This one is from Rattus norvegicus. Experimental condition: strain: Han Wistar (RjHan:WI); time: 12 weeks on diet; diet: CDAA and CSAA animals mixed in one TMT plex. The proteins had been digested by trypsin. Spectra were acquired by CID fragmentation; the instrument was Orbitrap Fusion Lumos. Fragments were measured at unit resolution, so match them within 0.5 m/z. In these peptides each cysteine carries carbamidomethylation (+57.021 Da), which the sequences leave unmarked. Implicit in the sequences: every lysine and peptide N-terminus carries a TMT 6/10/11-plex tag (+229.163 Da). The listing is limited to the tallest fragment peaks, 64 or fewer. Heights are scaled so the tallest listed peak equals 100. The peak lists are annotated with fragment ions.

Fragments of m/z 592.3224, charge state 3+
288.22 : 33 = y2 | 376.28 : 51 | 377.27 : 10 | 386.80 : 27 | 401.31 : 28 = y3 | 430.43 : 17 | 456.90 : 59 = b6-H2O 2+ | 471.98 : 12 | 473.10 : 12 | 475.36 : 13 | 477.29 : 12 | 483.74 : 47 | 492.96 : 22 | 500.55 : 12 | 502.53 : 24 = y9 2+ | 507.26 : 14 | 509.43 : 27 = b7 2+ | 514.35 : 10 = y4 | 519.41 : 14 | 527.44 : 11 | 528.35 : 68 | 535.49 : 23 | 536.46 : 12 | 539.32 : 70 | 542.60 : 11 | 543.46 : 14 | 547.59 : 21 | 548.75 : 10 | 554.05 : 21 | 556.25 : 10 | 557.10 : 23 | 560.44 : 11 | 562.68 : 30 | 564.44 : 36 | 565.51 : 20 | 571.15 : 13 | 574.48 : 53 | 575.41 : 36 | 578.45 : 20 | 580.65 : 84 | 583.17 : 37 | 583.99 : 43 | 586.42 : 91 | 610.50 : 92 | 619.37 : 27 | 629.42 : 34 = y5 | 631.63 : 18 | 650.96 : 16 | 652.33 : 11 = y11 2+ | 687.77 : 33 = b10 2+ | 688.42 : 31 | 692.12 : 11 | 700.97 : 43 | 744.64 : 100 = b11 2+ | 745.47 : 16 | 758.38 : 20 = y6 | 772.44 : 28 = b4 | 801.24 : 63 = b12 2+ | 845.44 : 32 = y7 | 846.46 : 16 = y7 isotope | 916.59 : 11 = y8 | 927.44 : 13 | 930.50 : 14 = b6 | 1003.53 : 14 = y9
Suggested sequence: ENLWSASEDLLLR
Conf.: high, 99%
PTMs: only the fixed ones
Elemental formula: C76[13C]4H128N19[15N]O25
Calculated monoisotopic mass: 1773.9464 Da
Error: -0.6 ppm
Explained intensity: 30%
Species: Rattus norvegicus
Neutral mass: 1773.945 Da
Order not fixed by the main ion series: E1-N2, L3-W4